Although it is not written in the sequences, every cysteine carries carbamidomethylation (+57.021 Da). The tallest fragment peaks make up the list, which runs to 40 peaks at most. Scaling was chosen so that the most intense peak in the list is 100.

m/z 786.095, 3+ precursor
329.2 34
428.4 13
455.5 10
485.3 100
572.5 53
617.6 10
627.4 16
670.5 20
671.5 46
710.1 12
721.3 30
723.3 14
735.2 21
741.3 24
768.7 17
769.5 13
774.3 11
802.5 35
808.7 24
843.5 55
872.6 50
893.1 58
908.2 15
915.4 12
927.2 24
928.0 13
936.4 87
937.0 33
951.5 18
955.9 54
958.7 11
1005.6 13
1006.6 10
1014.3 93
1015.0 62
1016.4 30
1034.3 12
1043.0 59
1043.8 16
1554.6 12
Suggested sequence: EVLLSAGAFQSPQLLMVSGVGPR 0.50; else EVILSAGAFQSPQLLMVSGVGPR 0.50
Mass alone cannot separate the I and L versions.
Measured neutral mass: 2355.263 Da
Ions assigned (top candidate): 329.2 is y3; 428.4 is y4; 455.5 is b4; 485.3 is y5; 572.5 is y6; 627.4 is y12(2+); 670.5 is b7; 671.5 is y7; 721.3 is b14(2+); 723.3 is b8-H2O; 735.2 is y14(2+); 741.3 is b8; 802.5 is y8; 808.7 is y15(2+); 843.5 is b16(2+); 872.6 is y17(2+); 893.1 is b17(2+); 908.2 is y18(2+); 915.4 is y9; 936.4 is b18(2+); 951.5 is y19(2+); 955.9 is b19-H2O(2+); 1005.6 is b20-H2O(2+); 1014.3 is b20(2+); 1016.4 is b10; 1034.3 is b21-H2O(2+); 1043.0 is b21(2+)

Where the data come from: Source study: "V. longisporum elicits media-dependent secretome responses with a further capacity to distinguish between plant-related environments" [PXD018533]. The sample originates from Verticillium longisporum. Experimental condition: strain: Vl43; material: culture supernatant (exoproteome); medium: simulated xylem medium; time: 4 days in test medium after 4 days pre-culture. Proteolytic enzyme: trypsin. Instrument: LTQ Orbitrap Velos (fragmentation by CID). MS2 resolution: low (0.5 m/z tolerance).